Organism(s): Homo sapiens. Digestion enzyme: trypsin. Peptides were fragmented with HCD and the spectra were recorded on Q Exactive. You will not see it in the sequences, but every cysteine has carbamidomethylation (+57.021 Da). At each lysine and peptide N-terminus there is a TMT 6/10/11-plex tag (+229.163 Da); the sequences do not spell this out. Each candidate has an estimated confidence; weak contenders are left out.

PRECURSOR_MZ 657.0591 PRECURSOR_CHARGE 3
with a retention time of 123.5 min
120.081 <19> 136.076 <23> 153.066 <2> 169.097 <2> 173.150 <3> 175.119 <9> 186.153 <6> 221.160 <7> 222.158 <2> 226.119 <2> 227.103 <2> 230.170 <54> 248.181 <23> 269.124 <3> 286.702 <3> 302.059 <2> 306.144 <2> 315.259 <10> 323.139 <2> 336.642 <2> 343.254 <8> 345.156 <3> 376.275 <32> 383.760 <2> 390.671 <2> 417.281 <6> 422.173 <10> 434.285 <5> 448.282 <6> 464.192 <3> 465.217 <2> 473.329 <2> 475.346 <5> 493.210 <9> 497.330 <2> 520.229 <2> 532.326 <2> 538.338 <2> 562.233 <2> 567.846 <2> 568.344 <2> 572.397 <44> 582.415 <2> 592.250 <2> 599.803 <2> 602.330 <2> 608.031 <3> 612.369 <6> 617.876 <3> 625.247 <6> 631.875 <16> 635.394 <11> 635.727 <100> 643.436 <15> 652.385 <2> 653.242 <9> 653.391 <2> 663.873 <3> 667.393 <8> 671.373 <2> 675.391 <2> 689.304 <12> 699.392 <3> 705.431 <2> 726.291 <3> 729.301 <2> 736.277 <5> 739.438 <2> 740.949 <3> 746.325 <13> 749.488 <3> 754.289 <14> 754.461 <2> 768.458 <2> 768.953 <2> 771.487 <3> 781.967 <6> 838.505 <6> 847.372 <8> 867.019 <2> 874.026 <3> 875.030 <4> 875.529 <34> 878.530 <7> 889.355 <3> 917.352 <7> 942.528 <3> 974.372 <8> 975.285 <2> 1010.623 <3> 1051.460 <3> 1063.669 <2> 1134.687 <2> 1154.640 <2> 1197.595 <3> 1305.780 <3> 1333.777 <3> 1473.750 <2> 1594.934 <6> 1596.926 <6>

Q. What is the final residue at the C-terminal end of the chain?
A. K, that is, lysine.

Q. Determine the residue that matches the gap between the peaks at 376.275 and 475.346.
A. The distance between the peaks is 99.071, which fits the residue mass of valine (V), 99.068.

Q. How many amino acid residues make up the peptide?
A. It contains 14 residues.

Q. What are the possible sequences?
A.
* LM[+15.9949]ALREPAAQAPVK (prob. 0.99)

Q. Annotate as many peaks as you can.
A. y1 = 376.275, y2 = 475.346, y3 = 572.397, y3++ = 286.702, y4 = 643.436, y5 = 771.487, y8 = 1010.623, b1 = 343.254, b10++ = 663.873, b11++ = 699.392, y5-NH3 = 754.461, b3-CH4SO = 497.330, b6-NH3 = 942.528, b9-CH4SO = 1134.687, b11-CH4SO = 1333.777, a1 = 315.259, parent-CH4SO+++ = 635.727, whole tag = 230.170

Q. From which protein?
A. Immunoglobulin delta heavy chain (P0DOX3), residues 390 to 403 (shared; other genes: 1).

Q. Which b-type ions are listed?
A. b1, b10 and b11.

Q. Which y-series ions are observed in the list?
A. y1, y2, y3, y4, y5 and y8.